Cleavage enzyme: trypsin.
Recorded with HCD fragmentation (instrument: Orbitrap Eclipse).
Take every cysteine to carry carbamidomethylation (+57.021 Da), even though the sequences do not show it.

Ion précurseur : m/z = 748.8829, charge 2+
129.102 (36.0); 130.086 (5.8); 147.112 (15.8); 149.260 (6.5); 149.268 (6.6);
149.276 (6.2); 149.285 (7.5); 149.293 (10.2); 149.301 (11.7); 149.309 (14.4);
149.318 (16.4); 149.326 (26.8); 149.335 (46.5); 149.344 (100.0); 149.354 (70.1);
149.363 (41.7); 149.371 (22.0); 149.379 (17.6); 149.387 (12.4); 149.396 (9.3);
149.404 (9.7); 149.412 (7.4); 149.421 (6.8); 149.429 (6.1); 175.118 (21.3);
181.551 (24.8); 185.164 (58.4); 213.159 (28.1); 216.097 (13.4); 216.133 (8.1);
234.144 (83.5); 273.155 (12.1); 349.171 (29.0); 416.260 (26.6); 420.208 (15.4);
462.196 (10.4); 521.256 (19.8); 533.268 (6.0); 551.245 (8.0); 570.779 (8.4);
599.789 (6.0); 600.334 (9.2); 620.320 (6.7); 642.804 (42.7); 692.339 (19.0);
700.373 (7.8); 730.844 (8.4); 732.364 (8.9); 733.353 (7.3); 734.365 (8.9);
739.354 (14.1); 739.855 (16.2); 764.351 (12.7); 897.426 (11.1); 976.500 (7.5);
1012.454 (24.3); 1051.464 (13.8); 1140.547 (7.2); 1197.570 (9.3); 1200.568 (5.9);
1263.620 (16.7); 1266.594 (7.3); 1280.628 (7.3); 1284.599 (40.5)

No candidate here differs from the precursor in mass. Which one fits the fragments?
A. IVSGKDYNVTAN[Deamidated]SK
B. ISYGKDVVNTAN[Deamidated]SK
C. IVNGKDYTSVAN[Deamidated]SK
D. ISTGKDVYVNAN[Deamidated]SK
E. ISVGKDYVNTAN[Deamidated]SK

Candidate A. Matching b and y ions: 19 for A, 9 for B, 9 for C, 6 for D and 15 for E.

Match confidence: almost certain
Peak annotations:
y2	234.14
a2	185.16
y12 2+	642.80
y12	1284.60
y1-H2O	129.10
y3	349.17
b2	213.16
y9	1012.45
y5	521.26
y13 2+	692.34
b12	1263.62
y1	147.11
y4	420.21
int. SGK	273.16
y8	897.43
y11	1197.57
b6	600.33
y7	734.37
y10 2+	570.78
y2-H2O	216.13
b9	976.50
y12-H2O	1266.59
y10	1140.55
y6	620.32
y1-NH3	130.09